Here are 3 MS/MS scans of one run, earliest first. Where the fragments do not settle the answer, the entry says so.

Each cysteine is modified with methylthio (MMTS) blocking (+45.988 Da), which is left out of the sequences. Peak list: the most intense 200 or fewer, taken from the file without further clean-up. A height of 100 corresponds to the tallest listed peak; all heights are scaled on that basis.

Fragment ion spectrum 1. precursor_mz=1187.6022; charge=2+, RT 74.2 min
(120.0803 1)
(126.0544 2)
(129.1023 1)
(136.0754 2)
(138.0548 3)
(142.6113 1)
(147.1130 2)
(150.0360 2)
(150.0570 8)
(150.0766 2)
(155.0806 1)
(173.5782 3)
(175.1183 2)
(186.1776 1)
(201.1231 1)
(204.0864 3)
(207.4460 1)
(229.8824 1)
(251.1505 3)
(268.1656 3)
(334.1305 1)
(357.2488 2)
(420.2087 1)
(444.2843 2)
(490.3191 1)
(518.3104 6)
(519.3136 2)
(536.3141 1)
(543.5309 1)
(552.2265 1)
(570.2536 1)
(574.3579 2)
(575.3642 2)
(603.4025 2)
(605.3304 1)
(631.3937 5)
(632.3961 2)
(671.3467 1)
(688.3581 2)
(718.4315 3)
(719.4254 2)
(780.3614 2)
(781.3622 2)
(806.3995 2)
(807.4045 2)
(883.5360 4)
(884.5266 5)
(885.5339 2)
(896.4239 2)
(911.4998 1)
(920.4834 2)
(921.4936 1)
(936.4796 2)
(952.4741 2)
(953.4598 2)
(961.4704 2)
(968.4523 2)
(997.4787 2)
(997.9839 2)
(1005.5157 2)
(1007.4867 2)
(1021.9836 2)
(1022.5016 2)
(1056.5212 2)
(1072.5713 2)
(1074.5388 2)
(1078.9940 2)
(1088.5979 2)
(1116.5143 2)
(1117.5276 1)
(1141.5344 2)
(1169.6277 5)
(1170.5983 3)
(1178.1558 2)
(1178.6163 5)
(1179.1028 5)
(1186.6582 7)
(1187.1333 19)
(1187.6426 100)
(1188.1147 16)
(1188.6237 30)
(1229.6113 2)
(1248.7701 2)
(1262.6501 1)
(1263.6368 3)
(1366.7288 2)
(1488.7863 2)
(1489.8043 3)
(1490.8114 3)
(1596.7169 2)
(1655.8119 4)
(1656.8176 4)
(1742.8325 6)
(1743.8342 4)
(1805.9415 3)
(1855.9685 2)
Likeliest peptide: GPLLHISPAEELYFGSIESGEK at M+1
Est. probability: 98%
Competing matches: none
Ions assigned: 1742.83 -> y16+, 518.31 -> b5+, 631.39 -> b6+, 1656.82 -> y15+ isotope, 1743.83 -> y16+ isotope, 1655.81 -> y15+, 718.43 -> b7+, 268.17 -> b3+, 953.46 -> y9+, 603.40 -> a6+, 807.40 -> y8+ isotope, 1116.51 -> y10+, 806.40 -> y8+, 519.31 -> b5+ isotope, 136.08 -> Y immonium, 632.40 -> b6+ isotope, 147.11 -> y1+, 1229.61 -> y11+, 155.08 -> b2+, 420.21 -> y4+, 129.10 -> y1-H2O+, 120.08 -> F immonium

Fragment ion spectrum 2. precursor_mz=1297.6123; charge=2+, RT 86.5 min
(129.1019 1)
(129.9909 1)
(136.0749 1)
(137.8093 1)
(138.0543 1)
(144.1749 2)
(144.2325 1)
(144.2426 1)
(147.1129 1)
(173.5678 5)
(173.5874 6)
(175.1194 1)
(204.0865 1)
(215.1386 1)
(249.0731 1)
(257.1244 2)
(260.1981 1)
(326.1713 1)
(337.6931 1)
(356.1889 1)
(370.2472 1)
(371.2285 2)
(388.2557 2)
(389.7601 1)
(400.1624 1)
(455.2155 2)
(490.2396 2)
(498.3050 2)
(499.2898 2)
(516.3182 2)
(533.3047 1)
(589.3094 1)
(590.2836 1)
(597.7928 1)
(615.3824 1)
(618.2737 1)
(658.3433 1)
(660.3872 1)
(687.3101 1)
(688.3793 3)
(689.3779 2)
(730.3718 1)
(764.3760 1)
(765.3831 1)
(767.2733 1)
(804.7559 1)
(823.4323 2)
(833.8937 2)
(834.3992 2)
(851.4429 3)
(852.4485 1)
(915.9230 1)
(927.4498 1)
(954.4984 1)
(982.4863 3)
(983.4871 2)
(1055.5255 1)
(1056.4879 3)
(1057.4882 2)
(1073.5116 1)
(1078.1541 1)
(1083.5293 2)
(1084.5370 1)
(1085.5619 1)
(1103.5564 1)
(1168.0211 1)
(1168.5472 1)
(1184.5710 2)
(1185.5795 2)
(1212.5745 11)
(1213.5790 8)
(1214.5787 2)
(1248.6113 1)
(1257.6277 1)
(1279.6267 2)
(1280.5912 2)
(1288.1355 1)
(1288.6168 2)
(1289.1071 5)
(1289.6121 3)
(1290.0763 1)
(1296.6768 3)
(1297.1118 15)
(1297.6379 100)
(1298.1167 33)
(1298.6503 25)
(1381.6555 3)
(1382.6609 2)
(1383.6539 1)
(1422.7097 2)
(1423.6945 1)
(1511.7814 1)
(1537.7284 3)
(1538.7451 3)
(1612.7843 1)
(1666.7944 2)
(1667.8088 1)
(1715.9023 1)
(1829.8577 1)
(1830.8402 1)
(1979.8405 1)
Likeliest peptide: RGFEVVYMTEPIDEYCVQQLK at M+1
Est. probability: 99%
Competing matches: none
Ions assigned: 1297.11 -> precursor++, 1212.57 -> b10+, 1213.58 -> b10+ isotope, 1056.49 -> y8+, 688.38 -> b6+, 1537.73 -> b13+, 851.44 -> b7+, 982.49 -> b8+, 1381.66 -> y11+, 1288.62 -> precursor-NH3++, 1083.53 -> b9+, 834.40 -> b14++ isotope, 1422.71 -> b12+, 983.49 -> b8+ isotope, 1382.66 -> y11+ isotope, 516.32 -> y4+, 388.26 -> y3+, 257.12 -> internal QQ, 833.89 -> b14++, 455.22 -> internal EPID, 1666.79 -> b14+, 490.24 -> b4+, 1057.49 -> y8+ isotope, 498.31 -> y4-H2O+, 499.29 -> y4-NH3+, 689.38 -> b6+ isotope, 1214.58 -> b10+ 2nd isotope, 371.23 -> y3-NH3+, 1667.81 -> b14+ isotope, 147.11 -> y1+, 615.38 -> y5+, 326.17 -> internal PID, 260.20 -> y2+, 852.45 -> b7+ isotope, 589.31 -> b5+, 1084.54 -> b9+ isotope, 765.38 -> y6+ isotope, 370.25 -> y3-H2O+, 764.38 -> y6+, 136.07 -> Y immonium, 129.10 -> y1-H2O+, 1829.86 -> b15+, 1383.65 -> y11+ 2nd isotope, 927.45 -> y7+, 618.27 -> internal PIDEY, 660.39 -> a6+, 597.79 -> b10-H2O++, 767.27 -> internal PIDEYC, 249.07 -> internal CV

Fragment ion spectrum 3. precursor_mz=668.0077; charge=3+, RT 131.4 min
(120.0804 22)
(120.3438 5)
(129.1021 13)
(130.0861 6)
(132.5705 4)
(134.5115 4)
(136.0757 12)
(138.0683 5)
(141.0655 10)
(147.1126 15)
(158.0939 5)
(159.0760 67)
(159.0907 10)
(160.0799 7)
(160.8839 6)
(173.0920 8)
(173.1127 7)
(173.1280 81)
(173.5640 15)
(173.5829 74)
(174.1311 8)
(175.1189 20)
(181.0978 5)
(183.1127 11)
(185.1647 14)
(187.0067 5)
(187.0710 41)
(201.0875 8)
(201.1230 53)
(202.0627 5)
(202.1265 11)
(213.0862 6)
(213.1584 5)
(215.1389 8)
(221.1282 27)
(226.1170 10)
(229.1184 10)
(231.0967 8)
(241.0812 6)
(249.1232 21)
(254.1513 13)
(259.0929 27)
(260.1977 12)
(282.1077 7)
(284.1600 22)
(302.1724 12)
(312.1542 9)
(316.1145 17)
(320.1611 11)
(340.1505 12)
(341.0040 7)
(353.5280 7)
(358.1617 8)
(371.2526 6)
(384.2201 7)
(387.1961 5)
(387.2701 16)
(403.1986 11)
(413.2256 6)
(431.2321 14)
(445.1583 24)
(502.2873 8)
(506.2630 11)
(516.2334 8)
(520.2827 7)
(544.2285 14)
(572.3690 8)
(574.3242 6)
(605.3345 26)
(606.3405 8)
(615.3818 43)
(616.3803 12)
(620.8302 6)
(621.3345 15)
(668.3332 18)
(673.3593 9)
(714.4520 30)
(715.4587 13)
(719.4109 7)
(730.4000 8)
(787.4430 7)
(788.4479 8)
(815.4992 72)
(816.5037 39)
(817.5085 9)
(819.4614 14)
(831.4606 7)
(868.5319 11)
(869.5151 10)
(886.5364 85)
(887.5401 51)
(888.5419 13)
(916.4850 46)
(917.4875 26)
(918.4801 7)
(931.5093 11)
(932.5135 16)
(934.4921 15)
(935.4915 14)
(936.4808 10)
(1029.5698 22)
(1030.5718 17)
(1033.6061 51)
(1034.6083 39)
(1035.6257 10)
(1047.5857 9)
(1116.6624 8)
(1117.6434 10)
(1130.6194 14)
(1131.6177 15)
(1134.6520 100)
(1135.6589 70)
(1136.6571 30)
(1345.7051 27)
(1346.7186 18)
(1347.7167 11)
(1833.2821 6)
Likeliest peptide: no reliable match

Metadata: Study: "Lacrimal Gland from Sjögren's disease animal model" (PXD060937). The material is from Mus musculus. The digestion used trypsin. Fragmentation by HCD; spectra measured on Orbitrap Fusion ETD.